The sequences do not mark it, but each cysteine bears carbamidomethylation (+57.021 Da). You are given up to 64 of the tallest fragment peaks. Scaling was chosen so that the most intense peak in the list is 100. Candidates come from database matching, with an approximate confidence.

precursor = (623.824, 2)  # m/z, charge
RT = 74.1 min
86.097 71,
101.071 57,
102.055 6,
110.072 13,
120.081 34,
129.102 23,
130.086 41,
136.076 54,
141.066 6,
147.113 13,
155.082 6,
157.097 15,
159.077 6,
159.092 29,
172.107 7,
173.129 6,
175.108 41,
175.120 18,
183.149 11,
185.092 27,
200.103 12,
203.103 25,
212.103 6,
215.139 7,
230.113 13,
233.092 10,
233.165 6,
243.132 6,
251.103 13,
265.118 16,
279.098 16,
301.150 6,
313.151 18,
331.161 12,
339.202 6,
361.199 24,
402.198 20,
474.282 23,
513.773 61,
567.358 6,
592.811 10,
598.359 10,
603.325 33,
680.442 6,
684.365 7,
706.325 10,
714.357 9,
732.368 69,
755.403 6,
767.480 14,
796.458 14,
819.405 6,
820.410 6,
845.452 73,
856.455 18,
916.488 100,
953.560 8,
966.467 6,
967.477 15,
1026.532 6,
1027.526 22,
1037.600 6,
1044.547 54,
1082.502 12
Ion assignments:
  86.097 imm(L/I)
  101.071 imm(Q)
  102.055 imm(E)
  159.092 imm(W)
  172.107 internal QA-CO
  175.108 a2
  175.120 y1
  185.092 b2-H2O
  200.103 internal QA
  203.103 b2
  212.103 internal TQ-H2O
  215.139 internal LE-CO
  230.113 internal TQ
  243.132 internal LE
  301.150 internal TQA
  313.151 b3-H2O
  331.161 b3
  361.199 y2
  402.198 b4
  474.282 y3
  513.773 y8-H2O++
  603.325 y4
  714.357 y5-H2O
  732.368 y5
  845.452 y6
  916.488 y7
  1026.532 y8-H2O
  1027.526 y8-NH3
  1044.547 y8
First choice: TTQALEELWR (high)
PTMs: none
Chemical formula: C55H87N15O18
Precursor neutral mass: 1245.633 Da

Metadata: organism=Methylocystis hydrogenophila. The sample: strain: SC2; material: cells. Digestion of the proteins employed trypsin. Acquired on Q Exactive.